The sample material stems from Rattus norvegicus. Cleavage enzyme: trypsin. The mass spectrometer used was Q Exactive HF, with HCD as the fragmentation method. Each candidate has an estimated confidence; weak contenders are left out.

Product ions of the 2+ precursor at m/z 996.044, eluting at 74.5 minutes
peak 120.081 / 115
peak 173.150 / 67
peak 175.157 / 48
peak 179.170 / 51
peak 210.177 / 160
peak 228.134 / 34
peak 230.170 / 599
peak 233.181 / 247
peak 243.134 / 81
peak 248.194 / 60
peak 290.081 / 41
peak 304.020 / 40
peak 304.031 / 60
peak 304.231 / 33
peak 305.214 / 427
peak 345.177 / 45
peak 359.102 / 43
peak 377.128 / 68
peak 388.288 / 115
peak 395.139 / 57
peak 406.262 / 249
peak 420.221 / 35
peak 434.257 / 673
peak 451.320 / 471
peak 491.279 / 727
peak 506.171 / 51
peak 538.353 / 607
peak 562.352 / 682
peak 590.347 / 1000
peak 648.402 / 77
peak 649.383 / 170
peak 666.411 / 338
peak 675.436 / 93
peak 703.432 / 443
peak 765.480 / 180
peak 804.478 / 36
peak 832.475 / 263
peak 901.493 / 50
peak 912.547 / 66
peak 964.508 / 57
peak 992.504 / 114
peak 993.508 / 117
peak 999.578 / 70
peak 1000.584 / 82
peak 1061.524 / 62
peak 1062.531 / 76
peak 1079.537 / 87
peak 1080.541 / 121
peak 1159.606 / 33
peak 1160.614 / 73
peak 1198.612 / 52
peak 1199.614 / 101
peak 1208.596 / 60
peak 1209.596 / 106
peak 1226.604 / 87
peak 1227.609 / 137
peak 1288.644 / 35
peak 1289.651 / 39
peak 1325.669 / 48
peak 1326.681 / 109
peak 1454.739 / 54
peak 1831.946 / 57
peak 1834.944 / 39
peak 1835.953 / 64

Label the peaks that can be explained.
451.32  y1 +K(tmtpro)
538.35  y2 +S
666.41  y3 +Q
765.48  y4 +V
912.55  y5 +F
999.58  y6 +S
1159.61  y7 +C(cam)
1288.64  y8 +E
434.26  b1 +(tmtpro)-E
491.28  b2 +G
590.35  b3 +V
703.43  b4 +I
832.48  b5 +E
992.50  b6 +C(cam)
1079.54  b7 +S
1226.60  b8 +F
1325.67  b9 +V
648.40  y3-H2O
649.38  y3-NH3
1061.52  b7-H2O
1208.60  b8-H2O
406.26  a1
562.35  a3
675.44  a4
804.48  a5
964.51  a6
1198.61  a8
228.13  int(VQ)
243.13  int(IE)
290.08  int(EC(cam))
377.13  int(C(cam)SF-H2O)
395.14  int(C(cam)SF)
120.08  immonium F
305.21  whole tag
993.51  b6 M+1
1000.58  y6 M+1
1062.53  b7-H2O M+1
1289.65  y8 M+1

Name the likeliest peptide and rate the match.
(tmtpro)-EGVIEC(cam)SFVQSK(tmtpro), probability 0.99

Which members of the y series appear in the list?
y1, y2, y3, y4, y5, y6, y7 and y8.

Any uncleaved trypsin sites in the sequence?
Zero missed sites.

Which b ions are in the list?
b1, b2, b3, b4, b5, b6, b7, b8 and b9.

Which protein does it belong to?
Malate dehydrogenase, mitochondrial (Mdh2, P04636), residues 270 to 281 (not unique: other genes encoding it, 1).